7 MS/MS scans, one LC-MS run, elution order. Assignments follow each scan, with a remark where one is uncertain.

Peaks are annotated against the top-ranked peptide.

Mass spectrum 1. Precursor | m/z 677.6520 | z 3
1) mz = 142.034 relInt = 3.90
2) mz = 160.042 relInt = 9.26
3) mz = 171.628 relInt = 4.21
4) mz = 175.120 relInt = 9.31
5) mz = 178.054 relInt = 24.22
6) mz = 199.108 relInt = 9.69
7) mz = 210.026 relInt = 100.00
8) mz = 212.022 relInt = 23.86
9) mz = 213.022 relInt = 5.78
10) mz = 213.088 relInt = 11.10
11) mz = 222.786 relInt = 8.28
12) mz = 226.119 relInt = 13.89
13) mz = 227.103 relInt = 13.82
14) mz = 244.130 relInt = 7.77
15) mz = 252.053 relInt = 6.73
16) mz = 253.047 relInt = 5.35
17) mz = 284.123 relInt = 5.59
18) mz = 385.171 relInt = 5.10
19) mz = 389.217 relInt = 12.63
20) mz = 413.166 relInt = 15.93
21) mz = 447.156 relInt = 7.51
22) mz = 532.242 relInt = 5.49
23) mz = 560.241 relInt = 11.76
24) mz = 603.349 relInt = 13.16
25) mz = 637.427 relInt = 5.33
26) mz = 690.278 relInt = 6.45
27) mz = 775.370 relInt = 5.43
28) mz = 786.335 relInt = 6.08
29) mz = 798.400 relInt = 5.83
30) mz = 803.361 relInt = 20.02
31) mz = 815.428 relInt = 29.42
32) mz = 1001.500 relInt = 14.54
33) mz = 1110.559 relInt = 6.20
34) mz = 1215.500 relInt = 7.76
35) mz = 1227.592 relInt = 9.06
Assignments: y3 +NQK = 389.22; y5 +TL = 603.35; y7 +PD = 815.43; y9 +GE = 1001.50; y11 +PE = 1227.59; b2 +DK = 244.13; b6 = 690.28; b7 +I = 803.36; y7-NH3 = 798.40; b2-H2O = 226.12; b2-NH3 = 227.10; b7-NH3 = 786.34; a7 = 775.37; int PEG = 284.12; int PEGE = 413.17; int PSDM[Oxidation] = 447.16; int PSDM[Oxidation]I = 560.24
Proposed sequence: DKPSDM[Oxidation]IPEGEPDTLNQK picked at isotope +1
ID confidence: 0.90
Lower-ranked matches: none in contention
Mods: oxidation on M6 | Matched intensity: 44% | Order taken from the database: D1-K2, P3-M6, P8-E9, G10-E11, P12-D13, T14-L15, N16-K18

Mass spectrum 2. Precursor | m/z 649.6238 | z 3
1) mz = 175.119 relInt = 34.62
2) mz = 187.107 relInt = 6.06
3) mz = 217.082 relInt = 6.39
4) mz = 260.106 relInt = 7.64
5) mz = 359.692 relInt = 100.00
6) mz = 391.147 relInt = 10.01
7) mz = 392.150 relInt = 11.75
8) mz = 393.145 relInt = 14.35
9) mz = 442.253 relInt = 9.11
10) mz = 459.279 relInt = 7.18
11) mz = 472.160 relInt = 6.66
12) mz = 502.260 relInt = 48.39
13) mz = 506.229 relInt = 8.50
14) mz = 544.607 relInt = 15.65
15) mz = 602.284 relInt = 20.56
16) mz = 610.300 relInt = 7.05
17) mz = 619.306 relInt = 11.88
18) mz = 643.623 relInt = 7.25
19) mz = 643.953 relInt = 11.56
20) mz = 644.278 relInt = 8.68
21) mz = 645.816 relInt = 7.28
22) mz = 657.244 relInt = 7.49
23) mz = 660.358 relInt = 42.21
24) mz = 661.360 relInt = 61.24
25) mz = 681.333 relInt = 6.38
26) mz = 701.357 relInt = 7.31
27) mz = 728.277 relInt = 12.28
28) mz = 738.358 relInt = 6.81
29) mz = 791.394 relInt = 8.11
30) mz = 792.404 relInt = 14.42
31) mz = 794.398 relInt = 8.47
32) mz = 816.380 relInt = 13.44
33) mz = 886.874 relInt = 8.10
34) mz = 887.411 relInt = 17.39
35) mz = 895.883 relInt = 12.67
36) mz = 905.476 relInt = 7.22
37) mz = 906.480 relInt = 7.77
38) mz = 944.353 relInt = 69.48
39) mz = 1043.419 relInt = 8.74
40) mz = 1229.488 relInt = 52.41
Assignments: y1 +R = 175.12; y4 +AGR = 459.28; y5 +C[Carbamidomethyl] = 619.31; y6++ +V = 359.69; y9++ +VAD = 502.26; y11++ +TD = 610.30; y12++ +A = 645.82; y13++ +A = 681.33; y14++ +N = 738.36; y15+++ +R = 544.61; b4 = 472.16; b6 +NA = 657.24; b7 +A = 728.28; b9 +TD = 944.35; b10 +V = 1043.42; b12 +AD = 1229.49; b17++ = 886.87; y4-NH3 = 442.25; y5-NH3 = 602.28; y6-NH3 = 701.36; y7-NH3 = 816.38; y8-NH3 = 887.41; p-H2O+++ = 643.62; p-NH3+++ = 643.95; int TD = 217.08; int VC[Carbamidomethyl] = 260.11
Proposed sequence: C[Pyro-carbamidomethyl]GDRNAATDVADVC[Carbamidomethyl]AGRR
ID confidence: 0.70
Lower-ranked matches: none in contention

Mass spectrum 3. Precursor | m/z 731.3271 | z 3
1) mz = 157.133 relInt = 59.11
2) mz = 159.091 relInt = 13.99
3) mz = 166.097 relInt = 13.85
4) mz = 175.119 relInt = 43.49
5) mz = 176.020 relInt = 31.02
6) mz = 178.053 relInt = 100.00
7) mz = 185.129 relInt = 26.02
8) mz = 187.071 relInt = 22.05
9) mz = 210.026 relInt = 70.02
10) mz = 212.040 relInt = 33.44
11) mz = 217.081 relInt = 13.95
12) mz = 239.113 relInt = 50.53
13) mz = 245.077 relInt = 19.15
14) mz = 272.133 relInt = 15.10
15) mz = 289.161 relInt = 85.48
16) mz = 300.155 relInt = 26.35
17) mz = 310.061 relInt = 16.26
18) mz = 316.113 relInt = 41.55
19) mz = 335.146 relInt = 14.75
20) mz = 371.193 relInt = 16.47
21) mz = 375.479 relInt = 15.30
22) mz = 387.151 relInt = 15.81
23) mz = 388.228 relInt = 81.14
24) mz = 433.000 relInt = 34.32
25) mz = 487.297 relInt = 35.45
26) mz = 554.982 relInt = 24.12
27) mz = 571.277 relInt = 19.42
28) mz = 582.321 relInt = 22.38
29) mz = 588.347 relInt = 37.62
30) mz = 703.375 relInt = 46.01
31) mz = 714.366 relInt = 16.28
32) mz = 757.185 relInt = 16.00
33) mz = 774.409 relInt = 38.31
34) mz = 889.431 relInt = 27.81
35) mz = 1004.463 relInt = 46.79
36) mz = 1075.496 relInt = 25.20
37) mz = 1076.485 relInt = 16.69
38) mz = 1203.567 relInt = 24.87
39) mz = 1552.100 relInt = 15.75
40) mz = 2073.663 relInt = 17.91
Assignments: y1 +R = 175.12; y3 +GG = 289.16; y4 +V = 388.23; y5 +V = 487.30; y6 +T = 588.35; y7 +D = 703.38; y8 +A = 774.41; y9 +D = 889.43; y10 +D = 1004.46; y11 +A = 1075.50; y13 +GA = 1203.57; b2 +AL = 185.13; b3 +D = 300.16; b6 +EAA = 571.28; y3-NH3 = 272.13; a2 = 157.13; int EG = 187.07; int SE = 217.08; int DE = 245.08; int DEA = 316.11; int DEAA = 387.15
Proposed sequence: ALDEAAASEEGAADDADTVVGGR picked at isotope +2
ID confidence: 0.90
Lower-ranked matches: none in contention
Mods: none | Matched intensity: 58% | Order taken from the database: A1-L2, E4-A6, A7-E10, G11-A12

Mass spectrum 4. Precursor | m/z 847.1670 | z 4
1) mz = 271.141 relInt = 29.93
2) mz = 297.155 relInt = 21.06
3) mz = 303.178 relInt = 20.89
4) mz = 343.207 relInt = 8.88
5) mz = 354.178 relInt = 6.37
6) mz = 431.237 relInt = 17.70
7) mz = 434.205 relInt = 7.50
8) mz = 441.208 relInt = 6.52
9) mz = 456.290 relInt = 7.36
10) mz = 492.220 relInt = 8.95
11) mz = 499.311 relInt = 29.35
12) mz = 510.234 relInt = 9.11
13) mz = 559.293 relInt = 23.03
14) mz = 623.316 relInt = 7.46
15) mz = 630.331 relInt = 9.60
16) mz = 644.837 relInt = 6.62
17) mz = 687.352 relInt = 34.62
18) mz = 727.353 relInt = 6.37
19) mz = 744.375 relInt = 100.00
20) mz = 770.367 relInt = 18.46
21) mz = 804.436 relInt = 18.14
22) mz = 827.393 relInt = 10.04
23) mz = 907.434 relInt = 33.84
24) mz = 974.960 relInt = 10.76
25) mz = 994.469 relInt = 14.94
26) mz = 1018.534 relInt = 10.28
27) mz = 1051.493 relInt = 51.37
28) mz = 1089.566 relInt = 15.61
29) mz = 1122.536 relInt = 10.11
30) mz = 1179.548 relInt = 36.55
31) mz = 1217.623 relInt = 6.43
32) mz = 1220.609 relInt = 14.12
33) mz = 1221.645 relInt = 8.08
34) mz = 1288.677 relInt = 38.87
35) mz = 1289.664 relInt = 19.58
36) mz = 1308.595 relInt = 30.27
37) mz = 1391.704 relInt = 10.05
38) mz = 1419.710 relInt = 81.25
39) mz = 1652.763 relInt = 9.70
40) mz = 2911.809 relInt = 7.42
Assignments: y2 +QR = 303.18; y3 +Q = 431.24; y4 +Q = 559.29; y5 +A = 630.33; y6 +G = 687.35; y7 +G = 744.38; y8 +Y = 907.43; y9 +S = 994.47; y10 +G = 1051.49; y11 +A = 1122.54; y12 +G = 1179.55; y13 +E = 1308.60; y17 = 1652.76; y21++ = 974.96; b3 +AQA = 271.14; b4 +Y = 434.21; b7 +LTR = 804.44; b12 = 1217.62; b13 +A = 1288.68; b13++ = 644.84; y7-NH3 = 727.35; int PGAA = 297.16; int PGAAG = 354.18; int PGAAGS = 441.21
Proposed sequence: AQAYLTRPSASAAM[Oxidation]PGAAGSSLEGAGSYGGAQQQR picked at isotope +2
ID confidence: 0.80
Lower-ranked matches: AQAYLTRPSASAAMP[Oxidation]GAAGSSLEGAGSYGGAQQQR picked at isotope +2 - 0.05

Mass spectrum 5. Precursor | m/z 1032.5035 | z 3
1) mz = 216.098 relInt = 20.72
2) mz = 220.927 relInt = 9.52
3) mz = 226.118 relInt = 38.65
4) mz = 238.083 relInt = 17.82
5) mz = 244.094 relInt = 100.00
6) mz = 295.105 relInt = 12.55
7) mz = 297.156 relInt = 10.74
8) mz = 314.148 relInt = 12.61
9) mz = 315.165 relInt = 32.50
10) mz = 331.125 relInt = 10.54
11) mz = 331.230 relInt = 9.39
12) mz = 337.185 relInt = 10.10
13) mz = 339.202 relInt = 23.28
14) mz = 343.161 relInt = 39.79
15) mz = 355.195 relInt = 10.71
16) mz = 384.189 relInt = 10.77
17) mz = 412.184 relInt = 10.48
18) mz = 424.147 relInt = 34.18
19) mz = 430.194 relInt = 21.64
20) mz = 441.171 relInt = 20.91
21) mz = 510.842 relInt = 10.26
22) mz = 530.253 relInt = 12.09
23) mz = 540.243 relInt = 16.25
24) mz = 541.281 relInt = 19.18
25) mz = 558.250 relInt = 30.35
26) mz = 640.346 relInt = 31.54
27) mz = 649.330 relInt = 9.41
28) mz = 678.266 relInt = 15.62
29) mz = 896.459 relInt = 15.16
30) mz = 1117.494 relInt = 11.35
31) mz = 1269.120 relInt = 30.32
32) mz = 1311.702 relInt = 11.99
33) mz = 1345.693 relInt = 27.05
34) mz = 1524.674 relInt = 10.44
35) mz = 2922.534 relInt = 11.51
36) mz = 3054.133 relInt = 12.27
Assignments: y3 +ALK = 331.23; y6 +SC[Carbamidomethyl]A = 649.33; y24++ = 1269.12; b3 +GGE = 244.09; b4 +V = 343.16; b5 +S = 430.19; b6 +Q = 558.25; b9 +PQI = 896.46; b5-H2O = 412.18; b6-H2O = 540.24; a3 = 216.10; a4 = 315.17; a6 = 530.25; int QP = 226.12; int PQI = 339.20
Proposed sequence: GGEVSQPQISASSAATTSREQLMESC[Carbamidomethyl]AALK picked at isotope +1
ID confidence: 0.60
Lower-ranked matches: none in contention

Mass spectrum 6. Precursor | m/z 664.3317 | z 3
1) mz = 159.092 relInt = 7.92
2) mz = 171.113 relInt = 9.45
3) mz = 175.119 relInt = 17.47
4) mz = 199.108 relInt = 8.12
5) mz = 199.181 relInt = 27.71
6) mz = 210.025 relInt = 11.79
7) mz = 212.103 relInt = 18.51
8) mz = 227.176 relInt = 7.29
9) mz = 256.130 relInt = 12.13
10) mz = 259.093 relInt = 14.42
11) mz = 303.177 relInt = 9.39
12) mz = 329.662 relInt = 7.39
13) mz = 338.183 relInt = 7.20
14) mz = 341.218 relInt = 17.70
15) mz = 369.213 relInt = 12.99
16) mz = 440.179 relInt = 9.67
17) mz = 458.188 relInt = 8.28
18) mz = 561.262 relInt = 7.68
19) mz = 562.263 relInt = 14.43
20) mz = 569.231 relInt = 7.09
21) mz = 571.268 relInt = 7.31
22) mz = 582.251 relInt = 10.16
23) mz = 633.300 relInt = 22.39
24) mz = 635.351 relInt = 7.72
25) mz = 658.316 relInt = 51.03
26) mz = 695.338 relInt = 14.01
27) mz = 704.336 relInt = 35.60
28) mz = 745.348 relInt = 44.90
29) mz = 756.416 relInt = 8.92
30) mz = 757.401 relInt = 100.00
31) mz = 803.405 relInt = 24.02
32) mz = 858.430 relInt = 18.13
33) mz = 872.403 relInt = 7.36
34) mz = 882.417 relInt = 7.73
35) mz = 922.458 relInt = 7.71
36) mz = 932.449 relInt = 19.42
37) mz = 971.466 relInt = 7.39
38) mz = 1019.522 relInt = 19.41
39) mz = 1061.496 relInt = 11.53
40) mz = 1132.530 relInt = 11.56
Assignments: y1 +R = 175.12; y2 +Y = 338.18; y4 +DE = 582.25; y5 +I = 695.34; y7 +NI = 922.46; y8 +P = 1019.52; b7 = 872.40; b8 +V = 971.47; p-NH3+++ = 658.32; int NII = 341.22; W immonium = 159.09
Proposed sequence: TKPM[Oxidation]PDWVPNIIDEYR picked at isotope +1
ID confidence: 0.90
Lower-ranked matches: none in contention
Mods: oxidation on M4 | Matched intensity: 25% | Order taken from the database: T1-W7, N10-I11, D13-E14

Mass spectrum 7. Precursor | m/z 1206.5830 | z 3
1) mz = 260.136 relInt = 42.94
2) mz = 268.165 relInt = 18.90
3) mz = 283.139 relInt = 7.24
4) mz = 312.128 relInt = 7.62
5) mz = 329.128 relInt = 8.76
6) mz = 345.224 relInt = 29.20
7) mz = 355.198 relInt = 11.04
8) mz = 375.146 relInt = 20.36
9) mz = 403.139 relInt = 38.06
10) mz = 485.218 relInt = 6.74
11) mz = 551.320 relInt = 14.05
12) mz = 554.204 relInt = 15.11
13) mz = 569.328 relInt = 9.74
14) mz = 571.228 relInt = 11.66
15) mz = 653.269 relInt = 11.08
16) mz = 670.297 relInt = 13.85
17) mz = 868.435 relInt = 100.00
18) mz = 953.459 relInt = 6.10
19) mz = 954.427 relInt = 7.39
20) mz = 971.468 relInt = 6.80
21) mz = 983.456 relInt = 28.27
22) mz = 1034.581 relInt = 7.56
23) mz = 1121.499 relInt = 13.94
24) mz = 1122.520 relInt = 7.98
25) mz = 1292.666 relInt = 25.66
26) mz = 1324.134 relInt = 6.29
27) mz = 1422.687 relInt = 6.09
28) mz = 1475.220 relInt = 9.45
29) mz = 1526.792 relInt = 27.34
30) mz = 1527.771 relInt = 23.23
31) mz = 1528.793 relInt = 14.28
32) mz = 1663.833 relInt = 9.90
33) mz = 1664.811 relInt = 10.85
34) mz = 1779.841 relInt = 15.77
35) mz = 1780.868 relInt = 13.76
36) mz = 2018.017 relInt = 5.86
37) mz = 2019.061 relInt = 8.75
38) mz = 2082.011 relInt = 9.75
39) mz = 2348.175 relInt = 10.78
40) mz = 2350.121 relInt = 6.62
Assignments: y3 +VAR = 345.22; y8 = 868.44; y9 +N[Deamidated] = 983.46; y12 +PLV = 1292.67; y14 +PH = 1526.79; y15 +H = 1663.83; y19 = 2018.02; y22 +AQM = 2348.18; y25++ +PSD = 1324.13; b4 = 403.14; b6 +PA = 571.23; b7 +V = 670.30; b10 +STL = 971.47; y27-NH3++ = 1422.69; b6-NH3 = 554.20; b7-NH3 = 653.27; b10-H2O = 953.46; b10-NH3 = 954.43; a4 = 375.15; int PAV = 268.17; int C[Carbamidomethyl]PA = 329.13; int PAVS = 355.20; int PAVSTL = 569.33
Proposed sequence: NAGC[Carbamidomethyl]PAVSTLPSDAQMPASVHPHPLVN[Deamidated]GGFFDVAR
ID confidence: 0.90
Lower-ranked matches: none in contention
Mods: carbamidomethylation on C4 and deamidation on N27 | Matched intensity: 66% | Order taken from the database: N1-C4, P5-A6, S8-L10, P11-D13, A14-M16, P17-V20, P22-H23, P24-V26, G28-D32, V33-R35

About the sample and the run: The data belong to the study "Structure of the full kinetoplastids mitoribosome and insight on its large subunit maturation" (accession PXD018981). The study covers Leishmania tarentolae and Trypanosoma cruzi cruzi. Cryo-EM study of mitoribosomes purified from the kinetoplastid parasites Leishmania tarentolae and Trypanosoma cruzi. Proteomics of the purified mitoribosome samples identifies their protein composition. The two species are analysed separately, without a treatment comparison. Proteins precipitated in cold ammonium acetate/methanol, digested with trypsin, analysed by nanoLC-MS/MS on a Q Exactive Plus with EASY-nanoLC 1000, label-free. Enzymatic digestion was performed using trypsin. The experiment used HCD for fragmentation.